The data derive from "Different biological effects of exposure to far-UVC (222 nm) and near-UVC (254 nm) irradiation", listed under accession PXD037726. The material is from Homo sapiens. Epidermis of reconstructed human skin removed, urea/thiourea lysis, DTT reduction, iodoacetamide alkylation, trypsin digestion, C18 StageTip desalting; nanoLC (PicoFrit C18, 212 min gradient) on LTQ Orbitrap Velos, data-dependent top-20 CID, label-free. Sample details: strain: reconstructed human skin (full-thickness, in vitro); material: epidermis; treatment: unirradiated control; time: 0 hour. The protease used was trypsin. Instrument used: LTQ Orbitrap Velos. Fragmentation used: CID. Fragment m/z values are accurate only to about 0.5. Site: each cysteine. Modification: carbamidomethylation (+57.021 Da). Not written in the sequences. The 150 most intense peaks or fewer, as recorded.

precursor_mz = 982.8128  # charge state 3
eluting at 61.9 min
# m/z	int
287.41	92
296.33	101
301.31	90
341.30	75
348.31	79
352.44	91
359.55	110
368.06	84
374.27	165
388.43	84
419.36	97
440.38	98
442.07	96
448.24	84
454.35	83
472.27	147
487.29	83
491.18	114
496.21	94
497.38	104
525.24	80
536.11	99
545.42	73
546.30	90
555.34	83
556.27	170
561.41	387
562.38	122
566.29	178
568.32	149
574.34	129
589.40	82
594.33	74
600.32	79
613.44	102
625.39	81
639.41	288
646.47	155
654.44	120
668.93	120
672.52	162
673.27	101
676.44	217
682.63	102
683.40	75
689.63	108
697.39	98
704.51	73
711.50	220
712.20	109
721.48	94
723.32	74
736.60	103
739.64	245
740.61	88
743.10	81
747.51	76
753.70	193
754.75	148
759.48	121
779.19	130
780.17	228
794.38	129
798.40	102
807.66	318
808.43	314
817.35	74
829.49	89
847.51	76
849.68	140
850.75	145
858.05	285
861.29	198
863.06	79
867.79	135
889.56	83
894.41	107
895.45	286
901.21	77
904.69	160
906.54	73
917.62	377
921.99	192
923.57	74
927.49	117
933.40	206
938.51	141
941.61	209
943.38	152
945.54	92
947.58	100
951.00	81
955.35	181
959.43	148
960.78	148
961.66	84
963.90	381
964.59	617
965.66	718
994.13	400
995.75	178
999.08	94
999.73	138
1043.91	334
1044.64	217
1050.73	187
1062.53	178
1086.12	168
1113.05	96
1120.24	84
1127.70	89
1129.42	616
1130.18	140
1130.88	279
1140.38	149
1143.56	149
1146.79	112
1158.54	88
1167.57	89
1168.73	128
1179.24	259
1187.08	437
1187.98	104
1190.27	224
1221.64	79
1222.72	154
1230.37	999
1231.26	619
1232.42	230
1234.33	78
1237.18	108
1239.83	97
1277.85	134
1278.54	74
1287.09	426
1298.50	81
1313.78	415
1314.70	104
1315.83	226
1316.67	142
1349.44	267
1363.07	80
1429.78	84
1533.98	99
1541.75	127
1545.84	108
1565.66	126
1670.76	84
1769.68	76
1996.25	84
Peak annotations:
| m/z | ion |
|---|---|
| 374.27 | b4 |
| 388.43 | y7 2+ |
| 448.24 | y4 |
| 487.29 | b5 |
| 556.27 | b6-H2O |
| 561.41 | y5 |
| 562.38 | y5 isotope |
| 574.34 | b6 |
| 676.44 | y6 |
| 739.64 | b17 2+ |
| 779.19 | y15 2+ |
| 807.66 | y16 2+ |
| 817.35 | b18 2+ |
| 829.49 | y8-NH3 |
| 858.05 | y17 2+ |
| 901.21 | y28 3+ |
| 917.62 | y9 |
| 965.66 | y20 2+ |
| 994.13 | y21 2+ |
| 1043.91 | y22 2+ |
| 1129.42 | y24 2+ |
| 1143.56 | b13-H2O |
| 1187.08 | y25 2+ |
| 1221.64 | y26-H2O 2+ |
| 1230.37 | y26 2+ |
| 1287.09 | y27 2+ |
| 1313.78 | y13 |
| 1314.70 | y13 isotope |
Possible peptides:
* SSAQLSDGN(deam)VGSGATGSRPEGLAAVDIGSER (80%)
* anything else (20%)